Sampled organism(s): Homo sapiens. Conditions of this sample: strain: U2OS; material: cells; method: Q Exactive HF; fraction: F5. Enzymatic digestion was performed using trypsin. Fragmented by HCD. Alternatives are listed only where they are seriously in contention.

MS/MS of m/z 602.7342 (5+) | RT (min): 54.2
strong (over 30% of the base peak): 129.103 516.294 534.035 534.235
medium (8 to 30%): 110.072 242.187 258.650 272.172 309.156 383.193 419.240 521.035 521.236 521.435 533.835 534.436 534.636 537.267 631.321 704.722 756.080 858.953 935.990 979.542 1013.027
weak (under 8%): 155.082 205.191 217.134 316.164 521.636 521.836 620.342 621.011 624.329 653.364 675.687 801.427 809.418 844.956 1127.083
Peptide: LKPGFEVKPSELEPLHGVPGPGLDPFPR
ID confidence: 90%
Modifications: none | Error: +7.4 ppm | Bond coverage: 10 of 27 | Protein match: Atrophin-1 (ATN1, P54259) | Position in protein: 946-973 | Protein's organism: Homo sapiens | Order not shown by the fragments: L1-K2, P3-G17, P19-G20, P27-R28
Ion assignments: 110.072 is Imm-H | 242.187 is b2 | 258.650 is y4²⁺ | 272.172 is y2 | 309.156 is int. PGPG | 316.164 is y5²⁺ | 383.193 is int. PGLD | 419.240 is y3 | 516.294 is y4 | 537.267 is int. PGPGLD | 620.342 is b17³⁺ | 631.321 is y5 | 653.364 is b18³⁺ | 704.722 is b20³⁺ | 756.080 is b22³⁺ | 801.427 is y7 | 979.542 is b18²⁺